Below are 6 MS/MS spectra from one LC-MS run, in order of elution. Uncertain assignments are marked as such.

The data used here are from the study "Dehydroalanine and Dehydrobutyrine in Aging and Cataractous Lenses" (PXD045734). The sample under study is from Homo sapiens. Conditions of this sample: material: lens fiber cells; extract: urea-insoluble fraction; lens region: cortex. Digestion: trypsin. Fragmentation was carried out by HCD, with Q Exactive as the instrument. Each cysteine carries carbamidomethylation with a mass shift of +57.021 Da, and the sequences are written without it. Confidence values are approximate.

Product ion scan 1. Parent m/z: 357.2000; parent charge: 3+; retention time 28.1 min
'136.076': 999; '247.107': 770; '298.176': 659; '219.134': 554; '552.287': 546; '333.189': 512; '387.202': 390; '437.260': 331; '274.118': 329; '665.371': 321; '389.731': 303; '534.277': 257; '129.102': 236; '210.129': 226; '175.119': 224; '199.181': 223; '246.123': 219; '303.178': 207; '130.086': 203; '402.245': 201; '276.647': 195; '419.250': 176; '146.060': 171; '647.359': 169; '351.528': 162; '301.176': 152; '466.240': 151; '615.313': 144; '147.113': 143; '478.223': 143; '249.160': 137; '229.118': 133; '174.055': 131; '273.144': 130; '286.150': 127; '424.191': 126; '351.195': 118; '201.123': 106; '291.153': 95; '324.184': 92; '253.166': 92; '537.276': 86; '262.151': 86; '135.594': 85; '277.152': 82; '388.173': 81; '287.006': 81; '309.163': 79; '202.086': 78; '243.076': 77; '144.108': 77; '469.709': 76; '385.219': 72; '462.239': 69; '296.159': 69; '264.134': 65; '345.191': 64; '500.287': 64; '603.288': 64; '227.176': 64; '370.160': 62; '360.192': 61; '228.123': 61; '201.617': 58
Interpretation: unassigned

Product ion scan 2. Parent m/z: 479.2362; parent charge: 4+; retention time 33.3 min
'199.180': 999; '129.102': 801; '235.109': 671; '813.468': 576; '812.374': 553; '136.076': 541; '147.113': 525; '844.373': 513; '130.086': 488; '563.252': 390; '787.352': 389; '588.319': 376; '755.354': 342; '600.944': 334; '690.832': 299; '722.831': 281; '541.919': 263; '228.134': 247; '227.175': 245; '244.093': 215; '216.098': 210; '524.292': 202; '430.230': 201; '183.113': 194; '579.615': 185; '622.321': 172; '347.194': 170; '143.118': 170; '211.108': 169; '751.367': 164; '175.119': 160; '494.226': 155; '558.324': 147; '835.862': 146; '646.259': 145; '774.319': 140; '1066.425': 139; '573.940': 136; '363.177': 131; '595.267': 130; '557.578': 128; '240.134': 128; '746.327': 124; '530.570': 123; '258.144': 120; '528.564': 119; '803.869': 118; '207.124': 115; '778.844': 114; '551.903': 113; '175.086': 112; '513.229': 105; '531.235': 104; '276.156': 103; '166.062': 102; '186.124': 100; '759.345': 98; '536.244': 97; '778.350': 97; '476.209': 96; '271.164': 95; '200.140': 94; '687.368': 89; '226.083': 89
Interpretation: ILNEMRDQYEKM[+15.9949]AEK (very high)
Precursor error: +7.0 ppm | Bonds covered: 10 of 14
Annotation: 129.102 [y1-H2O], 130.086 [y1-NH3], 136.076 [Y immonium], 147.113 [y1], 199.180 [a2], 200.140 [internal LN-CO], 216.098 [internal NE-CO], 226.083 [internal NE-H2O], 227.175 [b2], 228.134 [internal LN], 244.093 [internal NE], 258.144 [y2-H2O], 276.156 [y2], 347.194 [y3], 430.230 [y4-CH4SO], 494.226 [y4], 513.229 [y8-NH3++], 531.235 [internal NEMR], 558.324 [y5-CH4SO], 563.252 [y13+++], 600.944 [y14+++], 622.321 [y5], 687.368 [y6-CH4SO], 690.832 [y11-CH4SO++], 722.831 [y11++], 751.367 [y6], 755.354 [y12-CH4SO++], 778.350 [y12-H2O++], 778.844 [y12-NH3++], 787.352 [y12++], 812.374 [y13-CH4SO++], 835.862 [y13-NH3++], 844.373 [y13++]

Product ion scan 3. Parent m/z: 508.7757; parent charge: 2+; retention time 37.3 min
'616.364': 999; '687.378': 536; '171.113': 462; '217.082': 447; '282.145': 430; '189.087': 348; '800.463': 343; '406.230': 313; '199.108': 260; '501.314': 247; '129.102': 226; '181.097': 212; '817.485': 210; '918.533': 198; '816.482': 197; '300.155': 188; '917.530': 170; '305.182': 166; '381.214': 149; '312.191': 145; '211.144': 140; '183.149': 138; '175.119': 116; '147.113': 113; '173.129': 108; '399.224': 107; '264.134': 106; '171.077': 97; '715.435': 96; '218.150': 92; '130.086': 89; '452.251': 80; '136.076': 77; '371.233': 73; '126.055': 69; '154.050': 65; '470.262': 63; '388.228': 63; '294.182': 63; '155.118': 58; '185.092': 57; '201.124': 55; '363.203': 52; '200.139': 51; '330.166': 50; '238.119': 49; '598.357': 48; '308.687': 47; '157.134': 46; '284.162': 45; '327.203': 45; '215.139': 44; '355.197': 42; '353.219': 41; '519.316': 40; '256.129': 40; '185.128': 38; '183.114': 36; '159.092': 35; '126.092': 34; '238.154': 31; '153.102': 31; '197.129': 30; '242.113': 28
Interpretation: SEIADLNVR (moderate)
Annotation: 175.119 [y1], 189.087 [a2], 217.082 [b2], 300.155 [internal IAD], 327.203 [internal LNV], 330.166 [b3], 388.228 [y3], 501.314 [y4], 687.378 [y6], 800.463 [y7]

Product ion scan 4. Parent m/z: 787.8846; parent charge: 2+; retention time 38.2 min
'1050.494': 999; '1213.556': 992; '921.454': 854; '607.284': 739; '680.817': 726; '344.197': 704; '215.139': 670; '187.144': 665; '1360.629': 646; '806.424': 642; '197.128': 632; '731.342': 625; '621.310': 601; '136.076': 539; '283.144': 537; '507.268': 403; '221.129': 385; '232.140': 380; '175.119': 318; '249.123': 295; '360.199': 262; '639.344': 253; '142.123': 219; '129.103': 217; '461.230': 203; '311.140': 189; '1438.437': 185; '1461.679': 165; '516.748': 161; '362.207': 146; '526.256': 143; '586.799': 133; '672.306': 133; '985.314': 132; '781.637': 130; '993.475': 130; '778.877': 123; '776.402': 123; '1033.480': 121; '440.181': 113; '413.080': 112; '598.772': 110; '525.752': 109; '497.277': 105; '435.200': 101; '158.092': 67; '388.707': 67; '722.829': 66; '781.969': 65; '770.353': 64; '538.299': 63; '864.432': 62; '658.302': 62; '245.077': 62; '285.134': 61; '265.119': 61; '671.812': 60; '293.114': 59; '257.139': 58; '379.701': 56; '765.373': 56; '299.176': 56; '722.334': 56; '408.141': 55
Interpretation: unidentified

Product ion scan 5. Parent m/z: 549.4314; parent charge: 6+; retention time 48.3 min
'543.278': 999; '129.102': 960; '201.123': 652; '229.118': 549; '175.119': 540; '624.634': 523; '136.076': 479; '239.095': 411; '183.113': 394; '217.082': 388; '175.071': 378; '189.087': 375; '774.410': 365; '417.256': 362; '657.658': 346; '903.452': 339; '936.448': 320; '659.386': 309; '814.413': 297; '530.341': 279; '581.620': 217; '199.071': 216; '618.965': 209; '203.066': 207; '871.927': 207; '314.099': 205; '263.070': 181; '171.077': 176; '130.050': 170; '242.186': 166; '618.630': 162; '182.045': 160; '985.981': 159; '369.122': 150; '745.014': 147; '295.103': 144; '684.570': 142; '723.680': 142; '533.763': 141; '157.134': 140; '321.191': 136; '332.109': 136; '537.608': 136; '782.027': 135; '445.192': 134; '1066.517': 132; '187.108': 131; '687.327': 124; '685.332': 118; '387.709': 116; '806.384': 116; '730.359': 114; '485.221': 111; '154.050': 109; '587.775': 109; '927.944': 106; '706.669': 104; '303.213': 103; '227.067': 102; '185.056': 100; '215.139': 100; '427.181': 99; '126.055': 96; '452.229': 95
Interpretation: unknown

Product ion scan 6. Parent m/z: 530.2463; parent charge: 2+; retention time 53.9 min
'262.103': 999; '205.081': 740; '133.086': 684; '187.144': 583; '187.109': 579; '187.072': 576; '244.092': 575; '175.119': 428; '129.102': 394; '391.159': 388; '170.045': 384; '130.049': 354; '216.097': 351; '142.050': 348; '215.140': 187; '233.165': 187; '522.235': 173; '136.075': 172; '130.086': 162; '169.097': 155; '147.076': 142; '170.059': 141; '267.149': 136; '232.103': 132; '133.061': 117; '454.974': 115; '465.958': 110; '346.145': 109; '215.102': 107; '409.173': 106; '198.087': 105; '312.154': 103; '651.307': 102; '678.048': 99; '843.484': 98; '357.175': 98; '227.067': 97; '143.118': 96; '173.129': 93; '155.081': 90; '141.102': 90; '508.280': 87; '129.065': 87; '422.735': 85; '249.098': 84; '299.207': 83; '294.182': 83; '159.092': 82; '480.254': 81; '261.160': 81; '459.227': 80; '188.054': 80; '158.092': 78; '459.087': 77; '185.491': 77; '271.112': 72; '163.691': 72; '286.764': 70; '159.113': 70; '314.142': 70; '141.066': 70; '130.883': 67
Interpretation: unassigned